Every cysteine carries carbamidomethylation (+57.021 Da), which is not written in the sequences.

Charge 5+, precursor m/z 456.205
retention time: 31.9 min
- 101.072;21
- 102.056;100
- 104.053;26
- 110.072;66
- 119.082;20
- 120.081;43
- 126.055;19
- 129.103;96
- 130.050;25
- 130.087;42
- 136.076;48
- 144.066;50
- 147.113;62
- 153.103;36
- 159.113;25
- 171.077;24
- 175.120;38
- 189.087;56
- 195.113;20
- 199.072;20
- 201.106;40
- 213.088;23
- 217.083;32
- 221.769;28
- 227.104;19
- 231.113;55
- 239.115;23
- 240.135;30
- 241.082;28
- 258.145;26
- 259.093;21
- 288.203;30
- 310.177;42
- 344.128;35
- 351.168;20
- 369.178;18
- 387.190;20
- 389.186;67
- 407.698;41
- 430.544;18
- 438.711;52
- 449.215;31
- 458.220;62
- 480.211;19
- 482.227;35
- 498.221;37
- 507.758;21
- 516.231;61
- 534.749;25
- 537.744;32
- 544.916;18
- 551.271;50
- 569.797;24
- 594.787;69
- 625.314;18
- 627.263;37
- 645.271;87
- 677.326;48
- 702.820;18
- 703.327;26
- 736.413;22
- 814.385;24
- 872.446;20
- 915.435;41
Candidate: KEEEEPMDTSSVTHTEHYK
Certainty: near certain
Explained intensity: 65% | Organism: Homo sapiens | Order not fixed by the main ion series: K1-E2, P6-M7, T15-H17
Matched peaks:
- 101.072;21 ?
- 102.056;100 immonium E
- 104.053;26 immonium M
- 110.072;66 immonium H
- 119.082;20 ?
- 120.081;43 ?
- 126.055;19 ?
- 129.103;96 y1-H2O
- 130.050;25 ?
- 130.087;42 y1-NH3
- 136.076;48 immonium Y
- 144.066;50 ?
- 147.113;62 y1
- 153.103;36 ?
- 159.113;25 ?
- 171.077;24 int TS-H2O
- 175.120;38 ?
- 189.087;56 int TS
- 195.113;20 ?
- 199.072;20 int DT-H2O
- 201.106;40 ?
- 213.088;23 ?
- 217.083;32 int DT
- 221.769;28 ?
- 227.104;19 int EP
- 231.113;55 ?
- 239.115;23 int TH
- 240.135;30 b2-H2O
- 241.082;28 int EE-H2O
- 258.145;26 b2
- 259.093;21 int EE
- 288.203;30 ?
- 310.177;42 y2
- 344.128;35 int PMD
- 351.168;20 ?
- 369.178;18 b3-H2O
- 387.190;20 b3
- 389.186;67 ?
- 407.698;41 y6^2
- 430.544;18 y11^3
- 438.711;52 ?
- 449.215;31 y7-H2O^2
- 458.220;62 y7^2
- 480.211;19 ?
- 482.227;35 ?
- 498.221;37 b4-H2O
- 507.758;21 y8^2
- 516.231;61 b4
- 534.749;25 ?
- 537.744;32 ?
- 544.916;18 y14^3
- 551.271;50 y9^2
- 569.797;24 ?
- 594.787;69 y10^2
- 625.314;18 ?
- 627.263;37 b5-H2O
- 645.271;87 b5
- 677.326;48 y5
- 702.820;18 y12^2
- 703.327;26 y12^2 iso1
- 736.413;22 ?
- 814.385;24 y6
- 872.446;20 ?
- 915.435;41 y7

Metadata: The specimen is from Homo sapiens. Sample details: material: bladder tissue; method: LC-MS/MS, Q Exactive HF. Fragmentation type: HCD.